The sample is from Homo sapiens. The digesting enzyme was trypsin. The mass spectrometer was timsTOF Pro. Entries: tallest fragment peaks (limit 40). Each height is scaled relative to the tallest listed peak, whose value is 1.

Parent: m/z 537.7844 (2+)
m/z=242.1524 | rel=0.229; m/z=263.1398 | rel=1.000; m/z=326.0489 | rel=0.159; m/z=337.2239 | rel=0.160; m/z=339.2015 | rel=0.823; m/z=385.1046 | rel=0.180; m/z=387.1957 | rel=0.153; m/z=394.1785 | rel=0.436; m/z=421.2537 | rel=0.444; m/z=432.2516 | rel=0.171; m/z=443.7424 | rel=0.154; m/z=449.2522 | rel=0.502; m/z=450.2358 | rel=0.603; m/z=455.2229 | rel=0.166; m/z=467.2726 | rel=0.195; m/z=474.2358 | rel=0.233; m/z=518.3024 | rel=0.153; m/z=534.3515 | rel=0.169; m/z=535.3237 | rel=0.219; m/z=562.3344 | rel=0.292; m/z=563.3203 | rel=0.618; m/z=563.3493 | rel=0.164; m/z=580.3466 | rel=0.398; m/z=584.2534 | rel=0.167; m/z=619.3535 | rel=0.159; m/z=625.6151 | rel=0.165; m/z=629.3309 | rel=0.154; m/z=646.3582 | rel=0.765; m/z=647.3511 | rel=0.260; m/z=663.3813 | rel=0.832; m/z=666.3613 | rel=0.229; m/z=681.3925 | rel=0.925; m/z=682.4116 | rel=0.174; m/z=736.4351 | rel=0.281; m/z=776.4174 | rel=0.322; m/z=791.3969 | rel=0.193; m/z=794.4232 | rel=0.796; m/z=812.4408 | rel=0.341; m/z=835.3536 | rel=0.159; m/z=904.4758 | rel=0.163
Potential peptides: {"QPIQITMPF": "98%"}
Modifications: none
Elemental formula: C50H79N11O13S
Theoretical neutral mass: 1073.5580 Da
Intensity explained: 59%
Bond coverage: 4 of 8
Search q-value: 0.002
Observed mass: 1073.554 Da
Fragment annotation:
internal IQ	242.15
y2	263.14
b3	339.20
y3	394.18
b4-H2O	449.25
b4-NH3	450.24
internal QITM	474.24
b5-H2O	562.33
b5-NH3	563.32
b5	580.35
b6-H2O	663.38
b6	681.39
b7-H2O	794.42
b7	812.44